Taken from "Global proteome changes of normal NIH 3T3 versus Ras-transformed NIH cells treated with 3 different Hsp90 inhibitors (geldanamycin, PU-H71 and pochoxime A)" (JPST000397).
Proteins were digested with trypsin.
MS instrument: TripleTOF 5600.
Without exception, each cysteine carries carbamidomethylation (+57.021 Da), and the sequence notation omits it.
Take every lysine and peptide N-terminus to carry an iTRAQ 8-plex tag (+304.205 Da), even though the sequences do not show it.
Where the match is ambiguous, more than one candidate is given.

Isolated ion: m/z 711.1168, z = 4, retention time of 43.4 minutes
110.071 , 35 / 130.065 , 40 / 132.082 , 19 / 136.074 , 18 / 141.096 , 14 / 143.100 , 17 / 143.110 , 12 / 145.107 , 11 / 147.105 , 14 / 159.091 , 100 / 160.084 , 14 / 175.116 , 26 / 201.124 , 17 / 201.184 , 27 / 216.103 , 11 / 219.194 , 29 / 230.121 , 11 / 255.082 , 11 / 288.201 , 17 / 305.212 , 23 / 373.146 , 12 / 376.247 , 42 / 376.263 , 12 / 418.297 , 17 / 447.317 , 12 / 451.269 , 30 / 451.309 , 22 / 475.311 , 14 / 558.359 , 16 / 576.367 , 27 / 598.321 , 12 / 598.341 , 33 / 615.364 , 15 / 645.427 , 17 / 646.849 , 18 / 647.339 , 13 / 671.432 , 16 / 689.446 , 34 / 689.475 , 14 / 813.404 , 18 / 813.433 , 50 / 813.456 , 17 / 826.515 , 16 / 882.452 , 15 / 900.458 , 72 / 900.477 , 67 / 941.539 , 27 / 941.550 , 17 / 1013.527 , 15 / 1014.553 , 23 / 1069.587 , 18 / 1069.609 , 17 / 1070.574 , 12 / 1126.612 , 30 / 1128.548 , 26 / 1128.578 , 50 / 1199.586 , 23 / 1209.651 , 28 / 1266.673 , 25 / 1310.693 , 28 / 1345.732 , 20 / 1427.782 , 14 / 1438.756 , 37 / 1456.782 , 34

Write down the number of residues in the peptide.
Length: 22 residues.

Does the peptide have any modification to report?
No modifications to list.

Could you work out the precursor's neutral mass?
Applying (m/z − 1.00728) × 4 yields 2840.438 Da.

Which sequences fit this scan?
AVTLHDQGTTQWADLSSQFYLR
Estimated probability: 99%
Could also be: none in contention

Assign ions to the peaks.
mz,ion
110.07,immonium H
136.07,immonium Y
159.09,immonium W
175.12,y1
201.12,internal VT
288.20,y2
305.21,tag ion
376.25,b1
447.32,a2
451.27,y3
475.31,b2
558.36,b3-H2O
576.37,b3
598.34,y4
671.43,b4-H2O
689.45,b4
813.40,b12-NH3(2+)
813.43,y6
826.52,b5
882.45,y7-H2O
900.46,y7
941.54,b6
1013.53,y8
1069.59,b7
1126.61,b8
1128.58,y9
1199.59,y10
1209.65,b9-H2O
1310.69,b10-H2O
1438.76,b11-H2O
1456.78,b11